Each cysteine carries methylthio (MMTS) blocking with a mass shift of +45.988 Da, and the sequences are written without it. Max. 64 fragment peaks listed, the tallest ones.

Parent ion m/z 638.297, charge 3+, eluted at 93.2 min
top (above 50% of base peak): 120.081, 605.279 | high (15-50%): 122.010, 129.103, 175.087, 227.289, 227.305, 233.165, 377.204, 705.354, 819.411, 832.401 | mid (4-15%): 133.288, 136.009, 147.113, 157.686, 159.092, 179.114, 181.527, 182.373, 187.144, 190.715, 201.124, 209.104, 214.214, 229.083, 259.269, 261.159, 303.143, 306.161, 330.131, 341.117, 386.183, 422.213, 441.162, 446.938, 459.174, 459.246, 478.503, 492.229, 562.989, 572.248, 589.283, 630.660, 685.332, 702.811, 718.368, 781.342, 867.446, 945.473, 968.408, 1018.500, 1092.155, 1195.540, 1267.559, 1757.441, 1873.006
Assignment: LFTFHADICTLP[+15.9949]DTEK - 90%
Molecular formula: C85H129N19O27S2 | Bonds covered: 11 of 15 | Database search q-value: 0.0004 | Species: Bos taurus | Measured neutral mass: 1911.869 Da
Interpreted peaks:
120.081: immonium F
129.103: y1-H2O
147.113: y1
209.104: internal HA
229.083: internal P[+15.9949]D
233.165: a2
261.159: b2
303.143: y5²⁺
330.131: internal P[+15.9949]DT
377.204: y3
386.183: internal TFH
459.174: internal P[+15.9949]DTE
492.229: y4
605.279: y5
702.811: y12²⁺
718.368: y6
819.411: y7
832.401: b7
968.408: y8
1195.540: b10
1267.559: y11

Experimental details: Sampled organism(s): Arabidopsis thaliana. The study tests whether the nine ATG8 isoforms of Arabidopsis thaliana have specialised functions, using a nonuple atg8 mutant complemented with single isoforms. Proximity labelling proteomics (TurboID fused to ATG8A or ATG8H, with TurboID alone as control) in seedlings under nitrogen starvation or control medium identifies isoform-specific interactors. The proteins had been digested by trypsin. Tandem mass spectra were obtained on Orbitrap Exploris 480 by means of HCD fragmentation.